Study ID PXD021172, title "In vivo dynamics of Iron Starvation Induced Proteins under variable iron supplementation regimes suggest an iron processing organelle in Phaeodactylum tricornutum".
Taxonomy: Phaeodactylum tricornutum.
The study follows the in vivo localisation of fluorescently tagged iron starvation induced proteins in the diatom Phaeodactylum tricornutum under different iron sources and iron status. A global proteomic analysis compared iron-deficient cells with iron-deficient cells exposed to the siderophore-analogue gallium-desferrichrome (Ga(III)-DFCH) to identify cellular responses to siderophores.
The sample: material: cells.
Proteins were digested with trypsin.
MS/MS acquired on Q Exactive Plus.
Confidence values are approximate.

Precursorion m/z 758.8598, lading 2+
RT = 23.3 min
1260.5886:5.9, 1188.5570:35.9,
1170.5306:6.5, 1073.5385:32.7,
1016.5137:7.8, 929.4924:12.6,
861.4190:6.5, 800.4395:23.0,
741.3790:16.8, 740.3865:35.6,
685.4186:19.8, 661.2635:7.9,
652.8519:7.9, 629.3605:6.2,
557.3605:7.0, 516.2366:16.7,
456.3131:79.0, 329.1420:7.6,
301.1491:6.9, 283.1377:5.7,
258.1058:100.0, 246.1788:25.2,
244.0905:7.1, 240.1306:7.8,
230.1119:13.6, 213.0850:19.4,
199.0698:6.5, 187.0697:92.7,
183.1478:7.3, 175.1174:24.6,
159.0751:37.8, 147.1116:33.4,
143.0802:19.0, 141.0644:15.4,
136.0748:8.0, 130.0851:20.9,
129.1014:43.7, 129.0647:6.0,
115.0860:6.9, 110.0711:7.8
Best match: GEAADGSEDQTPIVK
Chance of being right: 99%
Next best: -
PTMs: none
Theoretical neutral mass: 1515.7053 Da
Precursor error: -0.2 ppm
Share of listed intensity explained: 74%
Bonds covered: 12 of 14
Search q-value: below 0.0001
Taxon: Phaeodactylum tricornutum
Precursor neutral mass: 1515.705 Da
Peaks accounted for:
ion	m/z
y1	147.11
y2	246.18
y4	456.31
y5	557.36
y6	685.42
y7	800.44
y8	929.49
y9	1016.51
y10	1073.54
y11	1188.56
b2	187.07
b3	258.11
b4	329.14
y1-H2O	129.10
y1-NH3	130.09
a2	159.08
a3	230.11
a4	301.15
int(AA-CO)	115.09
int(AA)	143.08
int(DQ)	244.09